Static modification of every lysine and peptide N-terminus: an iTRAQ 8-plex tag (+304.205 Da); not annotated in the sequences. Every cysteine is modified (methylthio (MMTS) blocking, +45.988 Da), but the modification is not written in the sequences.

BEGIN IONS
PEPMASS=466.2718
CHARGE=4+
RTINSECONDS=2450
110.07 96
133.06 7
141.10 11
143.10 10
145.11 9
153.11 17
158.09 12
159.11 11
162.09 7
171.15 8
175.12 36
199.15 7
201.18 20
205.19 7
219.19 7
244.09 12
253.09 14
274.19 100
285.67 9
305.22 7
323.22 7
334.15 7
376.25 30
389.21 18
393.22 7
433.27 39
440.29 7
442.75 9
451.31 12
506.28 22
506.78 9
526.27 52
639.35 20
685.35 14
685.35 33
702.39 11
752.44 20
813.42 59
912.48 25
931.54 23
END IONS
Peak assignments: 110.07: imm. H, 158.09: y1-NH3, 171.15: internal VV-CO, 175.12: y1, 199.15: internal VV, 244.09: internal DQ, 253.09: internal HD, 274.19: y2, 285.67: b3 2+, 376.25: b1, 389.21: y3, 433.27: b2, 506.28: b7 2+, 526.27: y4, 639.35: y5, 685.35: b4, 752.44: y6, 813.42: b5, 912.48: b6
Proposed sequence: AGHDQVVVLLHDVR, fairly high, 90%
Modified residues: only the fixed ones; Mass error: +5.6 ppm; Backbone bonds with an ion: 13 of 13; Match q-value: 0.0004; Species: Homo sapiens; Precursor neutral mass: 1861.058 Da; Order taken from the database: none

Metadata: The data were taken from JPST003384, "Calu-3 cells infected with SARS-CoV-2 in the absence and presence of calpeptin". The material is from Homo sapiens. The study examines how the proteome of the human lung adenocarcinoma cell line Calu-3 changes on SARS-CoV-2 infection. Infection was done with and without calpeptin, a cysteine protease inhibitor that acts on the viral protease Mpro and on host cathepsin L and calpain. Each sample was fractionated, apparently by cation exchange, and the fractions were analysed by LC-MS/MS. Protease: trypsin. MS instrument: TripleTOF 5600.